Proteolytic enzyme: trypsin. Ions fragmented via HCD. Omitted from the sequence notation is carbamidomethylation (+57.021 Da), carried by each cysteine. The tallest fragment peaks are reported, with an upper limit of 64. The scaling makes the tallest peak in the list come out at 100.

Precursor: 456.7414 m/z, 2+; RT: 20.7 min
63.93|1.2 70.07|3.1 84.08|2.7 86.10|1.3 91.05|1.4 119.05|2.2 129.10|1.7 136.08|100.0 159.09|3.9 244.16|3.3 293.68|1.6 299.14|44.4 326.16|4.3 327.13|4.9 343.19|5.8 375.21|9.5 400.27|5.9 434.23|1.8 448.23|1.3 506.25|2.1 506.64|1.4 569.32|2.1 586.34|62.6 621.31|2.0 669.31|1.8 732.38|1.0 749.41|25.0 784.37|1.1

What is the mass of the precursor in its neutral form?
911.468 Da, where the mass equals 2 times (m/z − 1.00728).

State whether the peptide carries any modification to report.
No, none to report.

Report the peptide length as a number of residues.
6 residues.

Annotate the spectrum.
244.16 y2 +PK | 400.27 y3 +R | 586.34 y4 +W | 293.68 y4++ | 749.41 y5 +Y | 375.21 y5++ | 327.13 b2 +YY | 669.31 b4 +WR | 129.10 y1-H2O | 569.32 y4-NH3 | 732.38 y5-NH3 | 299.14 a2 | 448.23 precursor-NH3++ | 343.19 int. WR | 506.25 int. YWR | 70.07 imm P | 84.08 imm K-NH3 | 136.08 imm Y | 159.09 imm W

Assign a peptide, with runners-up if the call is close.
YYWRPK, probability 0.90

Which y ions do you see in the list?
y2, y3, y4 and y5.

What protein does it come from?
Uncharacterized protein NKAPD1 (NKAPD1, Q6ZUT1), residues 71 to 76.

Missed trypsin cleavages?
No, none.